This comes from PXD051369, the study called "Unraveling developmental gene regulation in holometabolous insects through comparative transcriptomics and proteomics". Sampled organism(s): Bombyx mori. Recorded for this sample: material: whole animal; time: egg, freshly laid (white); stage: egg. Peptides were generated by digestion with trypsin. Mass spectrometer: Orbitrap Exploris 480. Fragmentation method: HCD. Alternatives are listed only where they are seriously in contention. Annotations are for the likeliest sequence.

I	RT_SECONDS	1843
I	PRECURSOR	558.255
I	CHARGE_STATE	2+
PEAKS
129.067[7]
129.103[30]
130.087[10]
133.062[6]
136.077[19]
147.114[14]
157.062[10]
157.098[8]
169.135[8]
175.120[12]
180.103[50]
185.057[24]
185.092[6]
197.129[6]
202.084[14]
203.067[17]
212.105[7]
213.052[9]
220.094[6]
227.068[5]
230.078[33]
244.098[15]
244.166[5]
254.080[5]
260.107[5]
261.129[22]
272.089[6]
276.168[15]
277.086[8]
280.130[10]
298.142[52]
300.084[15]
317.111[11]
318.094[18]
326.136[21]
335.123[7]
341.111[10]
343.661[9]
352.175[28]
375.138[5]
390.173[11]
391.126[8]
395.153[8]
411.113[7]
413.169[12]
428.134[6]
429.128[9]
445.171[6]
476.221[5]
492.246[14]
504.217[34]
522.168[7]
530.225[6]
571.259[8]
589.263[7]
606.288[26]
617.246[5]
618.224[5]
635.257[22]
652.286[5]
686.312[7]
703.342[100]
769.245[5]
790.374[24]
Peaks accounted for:
mz,ion
175.120,y1 +R
276.168,y2 +T
492.246,y4 +SE
606.288,y5 +N
703.342,y6 +P
352.175,y6(2+)
790.374,y7 +S
213.052,b2 +N(-17.03)D
326.136,b3 +L
413.169,b4 +S
589.263,y5-17
686.312,y6-17
343.661,y6-17(2+)
185.057,a2
298.142,a3
157.098,internal SP-28
185.092,internal SP
202.084,internal NS
212.105,internal PN
ID: N(-17.03)DLSPNSETR (prob. 0.55); alternatively something else (prob. 0.45)